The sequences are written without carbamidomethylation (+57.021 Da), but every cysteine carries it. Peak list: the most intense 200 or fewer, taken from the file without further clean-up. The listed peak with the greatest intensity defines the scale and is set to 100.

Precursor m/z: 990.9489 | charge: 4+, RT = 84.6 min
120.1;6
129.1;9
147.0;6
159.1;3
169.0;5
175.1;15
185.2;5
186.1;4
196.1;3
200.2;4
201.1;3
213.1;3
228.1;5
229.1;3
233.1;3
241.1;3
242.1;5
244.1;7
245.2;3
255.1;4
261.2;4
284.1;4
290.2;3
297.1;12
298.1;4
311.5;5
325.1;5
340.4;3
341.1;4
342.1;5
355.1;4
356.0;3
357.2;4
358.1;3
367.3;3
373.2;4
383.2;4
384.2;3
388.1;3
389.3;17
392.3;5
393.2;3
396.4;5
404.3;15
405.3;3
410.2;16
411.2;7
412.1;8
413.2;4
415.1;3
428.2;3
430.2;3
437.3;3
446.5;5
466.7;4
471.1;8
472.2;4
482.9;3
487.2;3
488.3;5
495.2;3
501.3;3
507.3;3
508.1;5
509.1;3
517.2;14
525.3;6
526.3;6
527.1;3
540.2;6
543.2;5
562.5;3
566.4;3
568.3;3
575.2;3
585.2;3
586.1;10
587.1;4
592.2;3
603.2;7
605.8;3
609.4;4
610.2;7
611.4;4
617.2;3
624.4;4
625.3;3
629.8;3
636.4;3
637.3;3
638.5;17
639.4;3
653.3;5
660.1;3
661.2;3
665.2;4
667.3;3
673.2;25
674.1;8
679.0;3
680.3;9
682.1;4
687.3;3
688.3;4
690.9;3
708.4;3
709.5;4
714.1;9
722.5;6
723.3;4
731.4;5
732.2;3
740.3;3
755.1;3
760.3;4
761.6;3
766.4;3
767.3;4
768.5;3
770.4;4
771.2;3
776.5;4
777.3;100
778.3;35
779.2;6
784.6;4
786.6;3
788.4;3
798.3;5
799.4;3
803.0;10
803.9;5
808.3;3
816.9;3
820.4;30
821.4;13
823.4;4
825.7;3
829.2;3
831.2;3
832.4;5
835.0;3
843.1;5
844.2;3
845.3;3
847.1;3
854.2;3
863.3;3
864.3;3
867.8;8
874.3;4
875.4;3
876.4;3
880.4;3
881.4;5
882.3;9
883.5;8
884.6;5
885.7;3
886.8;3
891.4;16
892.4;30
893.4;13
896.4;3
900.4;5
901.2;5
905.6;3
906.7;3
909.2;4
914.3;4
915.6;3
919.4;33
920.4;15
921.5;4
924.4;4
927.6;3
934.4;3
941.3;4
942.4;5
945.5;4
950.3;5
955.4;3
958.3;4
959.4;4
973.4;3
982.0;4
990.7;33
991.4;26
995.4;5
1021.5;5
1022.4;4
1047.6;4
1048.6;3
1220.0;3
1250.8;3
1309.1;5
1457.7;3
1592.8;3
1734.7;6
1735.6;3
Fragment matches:
175.1: y1+ +R
290.2: y2+ +D
404.3: y3+ +N
517.2: y4+ +L
680.3: y5+ +Y
777.3: y6+ +P
389.3: y6++
892.4: y7+ +D
1734.7: y14+
867.8: y14++
228.1: b2+ +AR
357.2: b3+ +E
673.2: b6+ +NSD
820.4: b7+ +F
919.4: b8+ +V
638.5: b12++
891.4: a8+
120.1: Imm-F
405.3: y3+ isotope
674.1: b6+ isotope
778.3: y6+ isotope
821.4: b7+ isotope
893.4: y7+ isotope
920.4: b8+ isotope
1735.6: y14+ isotope
Putative peptide: ARENSDFVQGNGADLQDPAKIPDEEDQEDPYLNDR
Posterior probability: 0.99
Chemical formula: C165H250N48O66
Calculated monoisotopic mass: 3959.7682 Da
Precursor mass error: -0.4 ppm
Backbone bonds with an ion: 14 of 34
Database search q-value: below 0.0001
Species: Mus musculus
Measured neutral mass: 3959.766 Da
Order taken from the database: A1-R2, N4-D6, Q9-G12, A13-I21, P22-E28

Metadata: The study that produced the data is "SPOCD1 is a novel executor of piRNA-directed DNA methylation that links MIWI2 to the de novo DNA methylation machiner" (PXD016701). The sample was prepared from Mus musculus. Sample conditions: material: foetal testis; time: embryonic day 16.5; genotype: wild type; treatment: benzonase; extract: anti-HA immunoprecipitation. Digestion enzyme: trypsin. Fragment spectra were generated by HCD and measured on Orbitrap Fusion Lumos. Fragment m/z values are accurate only to about 0.5.